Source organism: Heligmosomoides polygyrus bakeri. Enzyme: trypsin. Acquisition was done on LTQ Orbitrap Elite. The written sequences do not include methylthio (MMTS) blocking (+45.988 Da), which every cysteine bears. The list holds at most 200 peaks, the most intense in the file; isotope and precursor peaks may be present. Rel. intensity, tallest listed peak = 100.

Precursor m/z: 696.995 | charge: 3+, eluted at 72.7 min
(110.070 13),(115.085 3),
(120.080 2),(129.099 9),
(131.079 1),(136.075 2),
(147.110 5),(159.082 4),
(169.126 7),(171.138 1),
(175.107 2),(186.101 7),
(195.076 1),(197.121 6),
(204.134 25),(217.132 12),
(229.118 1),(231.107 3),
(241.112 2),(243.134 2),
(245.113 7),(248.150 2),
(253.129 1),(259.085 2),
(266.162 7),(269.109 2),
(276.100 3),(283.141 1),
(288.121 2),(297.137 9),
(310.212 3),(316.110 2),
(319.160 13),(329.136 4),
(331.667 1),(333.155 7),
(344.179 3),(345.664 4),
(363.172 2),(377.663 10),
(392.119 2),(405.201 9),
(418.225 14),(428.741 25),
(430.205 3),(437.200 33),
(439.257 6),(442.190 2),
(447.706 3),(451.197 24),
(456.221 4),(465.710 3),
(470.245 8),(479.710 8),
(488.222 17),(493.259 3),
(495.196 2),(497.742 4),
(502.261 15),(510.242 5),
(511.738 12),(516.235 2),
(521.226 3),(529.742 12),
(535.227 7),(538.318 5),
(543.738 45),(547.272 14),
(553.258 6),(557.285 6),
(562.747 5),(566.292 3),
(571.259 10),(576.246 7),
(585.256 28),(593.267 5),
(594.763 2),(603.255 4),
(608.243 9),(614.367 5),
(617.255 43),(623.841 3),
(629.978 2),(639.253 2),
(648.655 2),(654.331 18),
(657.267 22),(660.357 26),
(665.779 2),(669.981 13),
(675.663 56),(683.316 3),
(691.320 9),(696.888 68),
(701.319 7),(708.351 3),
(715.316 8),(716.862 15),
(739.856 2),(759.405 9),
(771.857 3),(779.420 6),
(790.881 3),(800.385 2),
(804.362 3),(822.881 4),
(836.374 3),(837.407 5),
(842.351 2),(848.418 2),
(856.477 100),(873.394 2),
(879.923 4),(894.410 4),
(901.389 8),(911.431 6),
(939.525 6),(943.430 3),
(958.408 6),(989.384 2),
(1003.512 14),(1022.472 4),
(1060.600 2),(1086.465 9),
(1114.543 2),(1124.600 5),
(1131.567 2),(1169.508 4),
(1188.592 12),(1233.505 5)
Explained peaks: 204.134 (y2); 319.160 (y3); 418.225 (y4); 547.272 (y5); 660.357 (y6); 856.477 (y8); 428.741 (y8^2+); 1003.512 (y9); 502.261 (y9^2+); 1131.567 (y10); 566.292 (y10^2+); 1188.592 (y11); 716.862 (y13^2+); 266.162 (b2); 657.267 (b5); 329.136 (b5^2+); 377.663 (b6^2+); 901.389 (b7); 451.197 (b7^2+); 958.408 (b8); 479.710 (b8^2+); 1086.465 (b9); 543.738 (b9^2+); 1233.505 (b10); 617.255 (b10^2+); 665.779 (b11^2+); 715.316 (b12^2+); 771.857 (b13^2+); 836.374 (b14^2+); 943.430 (b16^2+); 493.259 (y9-H2O^2+); 1114.543 (y10-NH3); 557.285 (y10-H2O^2+); 1124.600 (y11-CH4SO); 708.351 (y13-NH3^2+); 248.150 (b2-H2O); 593.267 (b5-CH4SO); 639.253 (b5-H2O); 442.190 (b7-H2O^2+); 894.410 (b8-CH4SO); 1022.472 (b9-CH4SO); 535.227 (b9-NH3^2+); 1169.508 (b10-CH4SO); 608.243 (b10-H2O^2+); 873.394 (a7); 675.663 (prec-CH4SO^3+); 691.320 (prec-NH3^3+); 229.118 (int EV); 243.134 (int LE); 276.100 (int QM(ox)); 310.212 (int PVL); 333.155 (int FGQ); 439.257 (int PVLE); 110.070 (imm. H); 120.080 (imm. F)
What it could be:
1. HKDEM(ox)PFGQM(ox)PVLEVDGK - almost certain
Mods: oxidation on M5 and oxidation on M10
Molecular formula: C90H141N23O30S2
Backbone bonds with an ion: 13 of 17
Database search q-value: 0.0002
Protein's organism: Heligmosomoides polygyrus
Observed mass: 2087.963 Da
Residues the ladder does not order: H1-K2, D3-M5, G17-K18